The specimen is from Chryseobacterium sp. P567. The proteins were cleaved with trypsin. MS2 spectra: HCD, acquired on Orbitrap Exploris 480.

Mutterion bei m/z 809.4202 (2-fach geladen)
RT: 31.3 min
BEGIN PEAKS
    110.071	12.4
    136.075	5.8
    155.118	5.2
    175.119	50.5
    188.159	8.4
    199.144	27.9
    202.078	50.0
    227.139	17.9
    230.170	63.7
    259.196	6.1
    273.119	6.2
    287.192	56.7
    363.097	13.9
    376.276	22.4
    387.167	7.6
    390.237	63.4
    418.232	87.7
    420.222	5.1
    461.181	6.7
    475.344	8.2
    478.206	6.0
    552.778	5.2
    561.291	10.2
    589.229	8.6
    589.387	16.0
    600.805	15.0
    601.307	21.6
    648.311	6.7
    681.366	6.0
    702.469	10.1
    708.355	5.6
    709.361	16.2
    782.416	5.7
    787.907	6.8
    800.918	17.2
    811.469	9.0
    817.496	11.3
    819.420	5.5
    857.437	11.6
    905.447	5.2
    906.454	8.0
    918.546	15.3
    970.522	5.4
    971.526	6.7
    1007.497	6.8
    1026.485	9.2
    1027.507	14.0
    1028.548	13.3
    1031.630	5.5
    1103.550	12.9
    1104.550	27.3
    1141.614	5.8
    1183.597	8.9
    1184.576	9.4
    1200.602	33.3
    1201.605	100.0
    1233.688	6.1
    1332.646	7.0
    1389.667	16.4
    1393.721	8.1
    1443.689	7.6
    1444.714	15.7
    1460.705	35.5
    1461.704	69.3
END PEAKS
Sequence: [TMT6plex]-GMPPTSGLGIGMDR [99%]
Elemental formula: C65[13C]4H117N18[15N]O21S2 | Calculated mass: 1616.8217 Da | Precursor mass error: +2.5 ppm | Intensity explained: 39% | Bonds covered: 8 of 13 | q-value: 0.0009
Peaks accounted for: {"y1": 175.119, "whole tag": 230.170, "a1": 259.196, "y2-17": 273.119, "b1": 287.192, "a2": 390.237, "b2": 418.232, "y4-17": 461.181, "y4": 478.206, "y12^2+": 600.805, "y12^2+ isotope": 601.307, "y6": 648.311, "b7": 857.437, "y9": 905.447, "b8": 970.522, "y11": 1103.550, "y12": 1200.602}